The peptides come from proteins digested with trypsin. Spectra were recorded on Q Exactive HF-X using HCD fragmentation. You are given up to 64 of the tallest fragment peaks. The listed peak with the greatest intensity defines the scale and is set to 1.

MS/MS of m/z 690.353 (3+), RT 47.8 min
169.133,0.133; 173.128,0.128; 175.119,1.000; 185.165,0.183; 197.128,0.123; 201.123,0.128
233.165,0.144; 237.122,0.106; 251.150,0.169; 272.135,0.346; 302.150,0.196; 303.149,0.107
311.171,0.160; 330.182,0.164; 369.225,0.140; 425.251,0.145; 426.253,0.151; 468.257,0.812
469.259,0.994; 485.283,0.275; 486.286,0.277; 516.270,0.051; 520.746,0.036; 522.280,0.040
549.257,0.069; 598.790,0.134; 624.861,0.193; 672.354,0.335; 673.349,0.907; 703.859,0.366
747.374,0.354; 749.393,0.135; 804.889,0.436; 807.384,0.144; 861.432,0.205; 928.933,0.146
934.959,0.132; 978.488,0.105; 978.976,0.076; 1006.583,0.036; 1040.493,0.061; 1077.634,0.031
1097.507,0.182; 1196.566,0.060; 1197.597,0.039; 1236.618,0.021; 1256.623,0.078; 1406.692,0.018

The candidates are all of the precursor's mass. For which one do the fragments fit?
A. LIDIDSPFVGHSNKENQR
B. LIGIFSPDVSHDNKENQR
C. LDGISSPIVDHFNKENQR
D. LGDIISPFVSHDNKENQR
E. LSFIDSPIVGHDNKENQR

LSFIDSPIVGHDNKENQR (E). b and y ions with a match: 2 for A, 4 for B, 2 for C, 4 for D and 14 for E.

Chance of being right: 0.99
Peaks accounted for:
y1 175.119
y8 1040.493
y8(2+) 520.746
y9 1097.507
y9(2+) 549.257
y10 1196.566
y10(2+) 598.790
y12(2+) 703.859
y13(2+) 747.374
y14(2+) 804.889
y15(2+) 861.432
y16(2+) 934.959
y17(2+) 978.488
b2 201.123
b3-H2O 330.182
a2 173.128